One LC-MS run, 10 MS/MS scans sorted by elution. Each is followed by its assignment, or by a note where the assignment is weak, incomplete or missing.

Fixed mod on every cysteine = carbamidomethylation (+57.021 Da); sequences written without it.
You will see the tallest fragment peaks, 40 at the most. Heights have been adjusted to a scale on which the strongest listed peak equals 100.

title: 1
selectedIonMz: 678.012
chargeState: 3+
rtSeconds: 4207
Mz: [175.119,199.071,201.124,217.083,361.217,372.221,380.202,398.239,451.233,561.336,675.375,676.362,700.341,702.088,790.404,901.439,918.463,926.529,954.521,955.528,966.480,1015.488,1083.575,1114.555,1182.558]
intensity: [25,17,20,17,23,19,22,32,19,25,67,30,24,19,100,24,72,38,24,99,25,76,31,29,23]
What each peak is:
y(1)	175.119
int. TD-H2O	199.071
int. VT	201.124
int. TD	217.083
y(3)	361.217
y(5)	561.336
y(6)	675.375
b(6)	700.341
y(7)	790.404
y(8)-NH3	901.439
y(8)	918.463
b(9)	1015.488
b(10)	1114.555
Top hit: KPSQMQVTDVQDNSISVR - 0.90
PTMs: none

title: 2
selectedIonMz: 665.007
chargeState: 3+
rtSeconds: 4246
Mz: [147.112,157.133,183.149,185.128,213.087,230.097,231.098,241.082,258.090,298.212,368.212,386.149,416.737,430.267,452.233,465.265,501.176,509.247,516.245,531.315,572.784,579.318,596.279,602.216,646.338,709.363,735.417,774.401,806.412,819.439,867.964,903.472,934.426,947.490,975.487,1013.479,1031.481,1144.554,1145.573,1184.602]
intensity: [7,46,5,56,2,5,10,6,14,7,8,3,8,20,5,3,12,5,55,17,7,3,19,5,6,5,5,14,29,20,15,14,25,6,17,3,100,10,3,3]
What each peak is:
a(2)	231.098
b(2)-H2O	241.082
y(4)	452.233
y(5)	509.247
y(6)	596.279
y(7)	709.363
y(8)	806.412
y(16)^2	819.439
y(17)^2	867.964
y(9)	903.472
b(9)-H2O	975.487
y(12)	1184.602
Top hit: EEPPSLRP[+15.9949]APPPISGGGYR - 0.60; alternatively EEPP[+15.9949]SLRPAPPPISGGGYR - 0.10

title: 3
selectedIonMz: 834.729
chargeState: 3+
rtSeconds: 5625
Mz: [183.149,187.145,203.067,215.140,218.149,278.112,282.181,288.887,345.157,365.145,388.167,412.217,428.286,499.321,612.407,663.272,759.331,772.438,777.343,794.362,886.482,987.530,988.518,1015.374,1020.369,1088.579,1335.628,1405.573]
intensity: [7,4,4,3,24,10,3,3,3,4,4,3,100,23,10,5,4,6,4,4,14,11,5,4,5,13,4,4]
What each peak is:
int. TI-CO	187.145
int. SN[+0.9840]	203.067
int. TI	215.140
y(2)	218.149
b(2)	278.112
int. LAP	282.181
int. CLA	345.157
b(3)	365.145
int. NCL	388.167
y(4)	428.286
y(5)	499.321
y(6)	612.407
b(6)-H2O	663.272
y(7)	772.438
b(7)-NH3	777.343
b(7)	794.362
y(8)	886.482
y(9)	987.530
y(10)	1088.579
y(12)	1335.628
Top hit: YNSSQTIVSN[+0.9840]ASCTTNCLAPIAK with an M+1 precursor - 0.80; alternatively YNSSQTIVSNASCTTNCLAPIAK with an M+2 precursor - 0.05
Protein match: Glyceraldehyde-3-phosphate dehydrogenase (PBANKA_1326400, A0A509AQ04)

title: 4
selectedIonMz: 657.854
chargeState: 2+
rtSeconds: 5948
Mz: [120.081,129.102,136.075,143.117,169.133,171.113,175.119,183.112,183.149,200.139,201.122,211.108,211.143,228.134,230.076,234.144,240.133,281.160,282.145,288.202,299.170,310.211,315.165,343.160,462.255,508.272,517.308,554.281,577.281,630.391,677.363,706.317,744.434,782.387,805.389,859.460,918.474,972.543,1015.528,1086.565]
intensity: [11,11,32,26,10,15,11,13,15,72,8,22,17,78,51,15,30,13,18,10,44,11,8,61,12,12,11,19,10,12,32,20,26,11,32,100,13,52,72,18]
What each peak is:
y(1)	175.119
b(2)	230.076
a(3)	315.165
b(3)	343.160
y(5)	517.308
y(6)	630.391
y(7)	744.434
y(8)	859.460
y(9)	972.543
Top hit: NDLIN[+0.9840]NLGTIAR - 0.95
PTMs: deamidation on N5
Protein match: Heat shock protein 90, putative (PBANKA_0805700, A0A509ANB9)

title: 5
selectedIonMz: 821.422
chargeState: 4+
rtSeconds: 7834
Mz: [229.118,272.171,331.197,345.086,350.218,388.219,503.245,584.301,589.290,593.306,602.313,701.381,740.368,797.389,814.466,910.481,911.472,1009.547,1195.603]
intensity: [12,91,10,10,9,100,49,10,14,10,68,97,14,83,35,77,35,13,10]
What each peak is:
int. VE	229.118
y(3)	331.197
b(3)	350.218
y(4)	388.219
y(5)	503.245
y(6)-H2O	584.301
b(5)	593.306
y(6)	602.313
y(7)	701.381
b(6)	740.368
b(7)	797.389
y(8)	814.466
b(8)	910.481
b(9)	1009.547
b(11)	1195.603
Top hit: VIHENFGIVEGLM[+15.9949]TTVHASTANQLVVDGPSK with an M+3 precursor - 0.65; alternatively VIHENFGIVEGLM[+15.9949]TTVHASTAN[+0.9840]QLVVDGPSK with an M+2 precursor - 0.15; alternatively VIHENFGIVEGLMTTVH[+15.9949]ASTANQLVVDGPSK with an M+3 precursor - 0.05; alternatively VIHENFGIVEGLM[+15.9949]TTVHASTANQ[+0.9840]LVVDGPSK with an M+2 precursor - 0.05
Protein match: Glyceraldehyde-3-phosphate dehydrogenase (PBANKA_1326400, A0A509AQ04)

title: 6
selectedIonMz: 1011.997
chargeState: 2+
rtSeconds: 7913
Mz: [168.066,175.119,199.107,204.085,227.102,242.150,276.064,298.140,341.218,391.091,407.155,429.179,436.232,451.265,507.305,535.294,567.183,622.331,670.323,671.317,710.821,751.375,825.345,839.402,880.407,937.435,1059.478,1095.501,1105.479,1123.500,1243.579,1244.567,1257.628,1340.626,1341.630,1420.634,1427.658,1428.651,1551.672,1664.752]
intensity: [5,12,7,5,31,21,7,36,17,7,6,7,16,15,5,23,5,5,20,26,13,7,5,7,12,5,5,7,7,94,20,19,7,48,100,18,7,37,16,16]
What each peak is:
int. PEA	298.140
y(3)-H2O	341.218
int. PEAM	429.179
b(4)	436.232
a(5)	507.305
b(5)	535.294
b(6)	622.331
int. PEAMLQ	670.323
b(14)^2	710.821
b(7)	751.375
b(8)	880.407
b(9)	937.435
a(11)	1095.501
b(11)-H2O	1105.479
b(11)	1123.500
b(14)	1420.634
b(15)	1551.672
b(16)	1664.752
Top hit: AQVHVSEEGGEPEAMLQVL - 0.99
PTMs: none

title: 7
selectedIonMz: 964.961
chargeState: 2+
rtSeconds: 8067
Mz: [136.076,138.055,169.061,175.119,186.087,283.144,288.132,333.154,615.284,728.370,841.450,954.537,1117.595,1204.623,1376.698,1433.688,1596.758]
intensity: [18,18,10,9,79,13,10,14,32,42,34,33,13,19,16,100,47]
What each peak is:
immonium Y	136.076
b(2)-NH3	169.061
y(1)	175.119
b(2)	186.087
b(3)	333.154
y(4)	615.284
y(5)	728.370
y(6)	841.450
y(7)	954.537
y(8)	1117.595
y(9)	1204.623
y(12)	1433.688
y(13)	1596.758
Top hit: GQFYGGDSYIILYNYR - 0.99
PTMs: none
Protein match: Gelsolin (GSN, Q3SX14)

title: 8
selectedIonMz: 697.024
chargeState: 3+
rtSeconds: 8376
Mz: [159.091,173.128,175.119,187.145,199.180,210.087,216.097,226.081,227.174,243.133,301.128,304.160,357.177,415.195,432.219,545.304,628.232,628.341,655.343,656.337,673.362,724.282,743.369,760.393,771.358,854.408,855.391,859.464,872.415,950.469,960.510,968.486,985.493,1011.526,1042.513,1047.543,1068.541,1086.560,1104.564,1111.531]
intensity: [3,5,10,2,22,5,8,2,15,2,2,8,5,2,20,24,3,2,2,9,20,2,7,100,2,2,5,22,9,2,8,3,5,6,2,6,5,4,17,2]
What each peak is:
immonium W	159.091
y(1)	175.119
a(2)	199.180
int. SQ	216.097
b(2)	227.174
int. LE	243.133
int. NW	301.128
y(2)	304.160
int. LEN	357.177
y(3)-NH3	415.195
y(3)	432.219
y(4)	545.304
a(5)	628.341
y(5)-H2O	655.343
b(5)	656.337
y(5)	673.362
y(6)-NH3	743.369
y(6)	760.393
b(6)	771.358
b(7)-H2O	854.408
b(7)-NH3	855.391
y(7)	859.464
b(7)	872.415
y(8)	960.510
b(8)	985.493
b(9)	1042.513
y(9)	1047.543
y(10)-H2O	1086.560
y(10)	1104.564
b(10)-H2O	1111.531
Top hit: LLENWDTLGSTVSQLQER - 0.99
PTMs: none

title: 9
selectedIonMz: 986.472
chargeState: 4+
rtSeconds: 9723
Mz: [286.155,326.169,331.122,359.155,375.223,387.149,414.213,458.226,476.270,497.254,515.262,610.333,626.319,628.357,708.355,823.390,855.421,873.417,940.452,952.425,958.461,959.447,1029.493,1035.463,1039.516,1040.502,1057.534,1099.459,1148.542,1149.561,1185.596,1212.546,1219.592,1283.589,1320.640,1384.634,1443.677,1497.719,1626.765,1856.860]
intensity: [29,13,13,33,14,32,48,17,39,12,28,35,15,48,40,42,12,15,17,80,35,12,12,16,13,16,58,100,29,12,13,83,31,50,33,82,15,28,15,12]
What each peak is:
b(2)	286.155
int. SDQ	331.122
int. TQE	359.155
y(3)	375.223
int. QEE	387.149
b(3)	414.213
int. ELQS	458.226
y(4)	476.270
b(4)-H2O	497.254
b(4)	515.262
b(5)-H2O	610.333
y(6)	708.355
y(7)	823.390
b(8)-H2O	940.452
y(8)	952.425
b(8)	958.461
y(9)-CH4SO	1035.463
b(9)-H2O	1039.516
b(9)-NH3	1040.502
b(9)	1057.534
y(9)	1099.459
b(10)	1185.596
y(10)	1212.546
y(11)-CH4SO	1219.592
y(11)	1283.589
y(12)-CH4SO	1320.640
y(12)	1384.634
b(12)	1443.677
y(13)	1497.719
y(14)	1626.765
Top hit: WVQTLSDQVQEELQSSQVTQELTALM[+15.9949]EDTMTEVK with an M+2 precursor - 0.70; alternatively WVQTLSDQVQEELQSSQVTQ[+0.9840]ELTALM[+15.9949]EDTMTEVK with an M+1 precursor - 0.15; alternatively WVQTLSDQVQEELQSSQ[+0.9840]VTQELTALM[+15.9949]EDTMTEVK with an M+1 precursor - 0.05; alternatively WVQTLSDQVQEELQ[+0.9840]SSQVTQELTALM[+15.9949]EDTMTEVK with an M+1 precursor - 0.05

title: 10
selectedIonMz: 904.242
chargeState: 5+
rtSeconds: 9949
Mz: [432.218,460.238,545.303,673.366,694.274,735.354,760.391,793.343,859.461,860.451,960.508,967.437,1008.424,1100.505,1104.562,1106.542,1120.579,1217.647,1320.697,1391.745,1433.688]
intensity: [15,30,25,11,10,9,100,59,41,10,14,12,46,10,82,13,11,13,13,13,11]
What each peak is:
y(3)	432.218
y(4)	545.303
y(5)	673.366
b(6)	694.274
y(6)	760.391
b(7)	793.343
y(7)	859.461
y(8)	960.508
b(9)	1008.424
y(10)	1104.562
y(11)	1217.647
Top hit: DSGRDYVSQFESSSLGQQLNLNLLENWDTLGSTVSQLQER with an M+3 precursor - 0.80

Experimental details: The protein sample was treated with trypsin for digestion. Instrument used: Q Exactive Plus.